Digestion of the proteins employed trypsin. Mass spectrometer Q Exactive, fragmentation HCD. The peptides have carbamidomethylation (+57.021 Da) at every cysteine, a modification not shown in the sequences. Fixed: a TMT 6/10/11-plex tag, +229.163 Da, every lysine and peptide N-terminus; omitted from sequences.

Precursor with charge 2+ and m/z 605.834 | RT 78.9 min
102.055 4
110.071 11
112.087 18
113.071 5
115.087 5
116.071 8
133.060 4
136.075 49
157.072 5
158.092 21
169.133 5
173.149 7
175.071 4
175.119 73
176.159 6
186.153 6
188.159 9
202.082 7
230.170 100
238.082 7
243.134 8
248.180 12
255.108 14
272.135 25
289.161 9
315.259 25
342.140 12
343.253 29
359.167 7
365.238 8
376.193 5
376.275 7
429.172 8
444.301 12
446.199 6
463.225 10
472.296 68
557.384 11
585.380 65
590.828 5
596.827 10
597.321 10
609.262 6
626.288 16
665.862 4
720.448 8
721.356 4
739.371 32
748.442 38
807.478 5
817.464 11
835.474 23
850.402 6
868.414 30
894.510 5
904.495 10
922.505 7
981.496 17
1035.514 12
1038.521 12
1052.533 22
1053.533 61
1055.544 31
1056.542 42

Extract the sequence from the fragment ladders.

With a charge of 2+, the precursor at m/z 605.834 amounts to 1209.653 Da as a neutral molecule.

We read the y series from the C-terminus, starting from water plus a proton (19.018):
y1 175.119: +156.101 = R
y2 289.161: +114.042 = N
y3 376.193: +87.032 = S
y4 463.225: +87.032 = S
y5 626.288: +163.063 = Y
y6 739.371: +113.083 = L/I
y7 868.414: +129.043 = E
What is left from the last y ion to MH+: 342.25 = L/I with the terminal +229.16

b series, read from the N-terminus, starting from a proton (1.007):
b1 343.253: +342.246 = L/I with the terminal +229.16
b2 472.296: +129.043 = E
b3 585.380: +113.084 = L/I
b4 748.442: +163.062 = Y
b5 835.474: +87.032 = S
b6 922.505: +87.031 = S
Interval from the last b ion to the full peptide (MH+ less H2O): 270.15 = tentatively N + R, order unknown

The assignment is LELYSSNR, and calculation gives its mass as 1209.656 Da. Caveat: nothing in these steps tells L from I.

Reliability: firm
What each peak is: 175.12 y1 +R, 289.16 y2 +N, 376.19 y3 +S, 463.23 y4 +S, 626.29 y5 +Y, 739.37 y6 +L, 868.41 y7 +E, 343.25 b1 +L, 472.30 b2 +E, 585.38 b3 +L, 748.44 b4 +Y, 835.47 b5 +S, 922.51 b6 +S, 158.09 y1-NH3, 272.14 y2-NH3, 359.17 y3-NH3, 446.20 y4-NH3, 609.26 y5-NH3, 721.36 y6-H2O, 850.40 y7-H2O, 817.46 b5-H2O, 904.50 b6-H2O, 315.26 a1, 444.30 a2, 557.38 a3, 720.45 a4, 807.48 a5, 894.51 a6, 596.83 precursor-H2O 2+, 597.32 precursor-NH3 2+, 175.07 int. SS, 202.08 int. SN, 243.13 int. EL, 102.06 imm E, 112.09 imm R-NH3, 136.08 imm Y, 230.17 intact tag